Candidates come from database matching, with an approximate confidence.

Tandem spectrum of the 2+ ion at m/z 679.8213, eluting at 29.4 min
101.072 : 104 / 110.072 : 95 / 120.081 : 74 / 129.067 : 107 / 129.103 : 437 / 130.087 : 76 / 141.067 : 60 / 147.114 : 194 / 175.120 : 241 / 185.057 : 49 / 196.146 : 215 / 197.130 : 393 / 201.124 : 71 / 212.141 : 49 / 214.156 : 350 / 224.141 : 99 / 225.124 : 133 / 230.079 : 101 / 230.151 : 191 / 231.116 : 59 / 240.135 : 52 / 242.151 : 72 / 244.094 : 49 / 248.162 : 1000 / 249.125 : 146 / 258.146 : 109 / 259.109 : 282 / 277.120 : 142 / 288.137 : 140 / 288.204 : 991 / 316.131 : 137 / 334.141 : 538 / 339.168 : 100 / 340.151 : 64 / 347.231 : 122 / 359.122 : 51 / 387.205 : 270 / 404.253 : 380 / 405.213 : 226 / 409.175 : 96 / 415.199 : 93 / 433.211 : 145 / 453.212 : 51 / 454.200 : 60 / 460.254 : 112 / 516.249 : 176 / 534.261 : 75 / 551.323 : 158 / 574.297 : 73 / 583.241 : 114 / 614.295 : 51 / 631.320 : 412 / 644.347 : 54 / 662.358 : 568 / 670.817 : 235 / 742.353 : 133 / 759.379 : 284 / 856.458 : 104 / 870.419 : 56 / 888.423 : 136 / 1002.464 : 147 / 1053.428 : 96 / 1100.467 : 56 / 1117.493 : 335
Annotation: y1 +R 175.120; y2 +L 288.204; y4 +GD 460.254; y5 +N 574.297; y6 +G 631.320; y7 +Q 759.379; y8 +E 888.423; y9 +N 1002.464; y10 +D 1117.493; b2 +QL 242.151; y6-17 614.295; y7-17 742.353; y8-18 870.419; y10-17 1100.467; b2-18 224.141; b2-17 225.124; b3-18 339.168; b3-17 340.151; b4-18 453.212; b4-17 454.200; b5-17 583.241; b10-18 1053.428; a1 101.072; a2 214.156; parent-18^2+ 670.817; int DNE 359.122
Best match: QLDNEQGNGDLR (prob. 99%)
Precursor mass error: +4.3 ppm
Intensity explained: 39%
Bond coverage: 9 of 11
Protein match: Electron transfer flavoprotein-ubiquinone oxidoreductase (CAALFM_C501960CA, A0A1D8PNB3)
Protein's organism: Candida albicans
Observed mass: 1357.628 Da
Residues whose order the peaks leave open: Q1-L2, G9-D10

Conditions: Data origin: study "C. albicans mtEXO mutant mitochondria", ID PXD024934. The sample under study is from Candida albicans. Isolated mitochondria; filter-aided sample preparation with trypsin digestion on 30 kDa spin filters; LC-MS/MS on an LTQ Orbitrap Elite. The sample: material: isolated mitochondria; extract: FASP trypsin digest. Protein digestion was performed with trypsin. Acquired on LTQ Orbitrap Elite with HCD.